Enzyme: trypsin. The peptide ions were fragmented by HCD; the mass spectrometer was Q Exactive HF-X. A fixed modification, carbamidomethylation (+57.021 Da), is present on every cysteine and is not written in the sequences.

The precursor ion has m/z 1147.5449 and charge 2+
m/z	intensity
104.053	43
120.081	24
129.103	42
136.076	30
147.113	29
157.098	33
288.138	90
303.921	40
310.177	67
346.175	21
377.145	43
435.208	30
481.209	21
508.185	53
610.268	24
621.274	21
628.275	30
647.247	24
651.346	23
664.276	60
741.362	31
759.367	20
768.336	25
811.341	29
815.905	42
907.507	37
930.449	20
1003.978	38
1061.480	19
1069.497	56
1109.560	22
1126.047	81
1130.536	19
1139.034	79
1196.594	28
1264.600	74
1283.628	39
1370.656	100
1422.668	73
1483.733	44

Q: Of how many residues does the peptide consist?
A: The peptide has 19 residues.

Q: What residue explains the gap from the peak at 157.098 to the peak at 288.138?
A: Delta = 131.040; match: methionine (M) (residue mass 131.040).

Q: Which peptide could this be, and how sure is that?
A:
- (+43.01)-LMFNDFLSSSSDKQNNLYK 0.85

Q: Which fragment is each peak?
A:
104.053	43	immonium M
120.081	24	immonium F
129.103	42	a1
136.076	30	immonium Y
147.113	29	y1
157.098	33	b1
288.138	90	b2
303.921	40	none
310.177	67	y2
346.175	21	none
377.145	43	int(FND)
435.208	30	b3
481.209	21	none
508.185	53	int(MFND)
610.268	24	none
621.274	21	none
628.275	30	none
647.247	24	b5-NH3
651.346	23	y5
664.276	60	b5
741.362	31	none
759.367	20	none
768.336	25	none
811.341	29	b6
815.905	42	y14²⁺
907.507	37	y7
930.449	20	y16²⁺
1003.978	38	y17²⁺
1061.480	19	none
1069.497	56	y18²⁺
1109.560	22	y9
1126.047	81	none
1130.536	19	none
1139.034	79	p-NH3²⁺
1196.594	28	y10
1264.600	74	none
1283.628	39	y11
1370.656	100	y12
1422.668	73	none
1483.733	44	y13